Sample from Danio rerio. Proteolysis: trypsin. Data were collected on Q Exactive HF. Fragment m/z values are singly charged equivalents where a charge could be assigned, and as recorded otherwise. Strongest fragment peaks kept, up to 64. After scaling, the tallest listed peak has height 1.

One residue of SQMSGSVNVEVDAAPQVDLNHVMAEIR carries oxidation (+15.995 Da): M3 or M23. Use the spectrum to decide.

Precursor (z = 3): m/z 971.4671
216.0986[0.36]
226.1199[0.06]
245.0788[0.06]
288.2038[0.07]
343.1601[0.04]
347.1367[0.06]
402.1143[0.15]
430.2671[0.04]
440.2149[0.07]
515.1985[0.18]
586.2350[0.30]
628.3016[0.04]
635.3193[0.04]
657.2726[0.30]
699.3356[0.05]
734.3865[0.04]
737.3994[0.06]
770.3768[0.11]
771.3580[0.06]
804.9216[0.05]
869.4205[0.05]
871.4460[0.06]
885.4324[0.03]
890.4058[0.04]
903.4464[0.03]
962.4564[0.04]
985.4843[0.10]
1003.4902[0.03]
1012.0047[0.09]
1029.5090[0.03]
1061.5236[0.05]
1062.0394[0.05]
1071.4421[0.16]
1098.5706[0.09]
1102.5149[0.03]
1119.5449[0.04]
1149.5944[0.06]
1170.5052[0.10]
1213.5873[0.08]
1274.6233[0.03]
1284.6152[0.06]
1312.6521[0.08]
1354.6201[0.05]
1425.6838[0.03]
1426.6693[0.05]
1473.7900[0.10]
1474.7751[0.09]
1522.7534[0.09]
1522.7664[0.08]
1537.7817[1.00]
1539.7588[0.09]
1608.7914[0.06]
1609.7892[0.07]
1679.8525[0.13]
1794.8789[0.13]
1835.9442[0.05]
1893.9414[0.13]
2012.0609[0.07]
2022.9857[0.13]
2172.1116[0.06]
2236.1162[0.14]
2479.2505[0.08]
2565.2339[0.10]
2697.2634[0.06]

The site that agrees with y13 at 1537.7817, y15 at 1679.8525 and y20 at 2236.1162 is M23 and not M3. Localized to M23: SQMSGSVNVEVDAAPQVDLNHVM(ox)AEIR.

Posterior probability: 0.99
Peak labels: {"y2": 288.20, "y5": 635.32, "y6": 734.39, "y7": 871.45, "y8": 985.48, "y9": 1098.57, "y10": 1213.59, "y11": 1312.65, "y13": 1537.78, "y14": 1608.79, "y14²⁺": 804.92, "y15": 1679.85, "y16": 1794.88, "y17": 1893.94, "y18": 2022.99, "y18²⁺": 1012.00, "y19²⁺": 1061.52, "y20": 2236.12, "y23": 2479.25, "y25": 2697.26, "b2": 216.10, "b3": 347.14, "b9": 890.41, "y10-CH4SO": 1149.59, "y18-NH3²⁺": 1003.49, "y20-CH4SO": 2172.11, "y24-H2O²⁺": 1274.62, "int(PQ)": 226.12, "int(NVE)": 343.16, "int(PQVD)": 440.21, "y14 13C": 1609.79}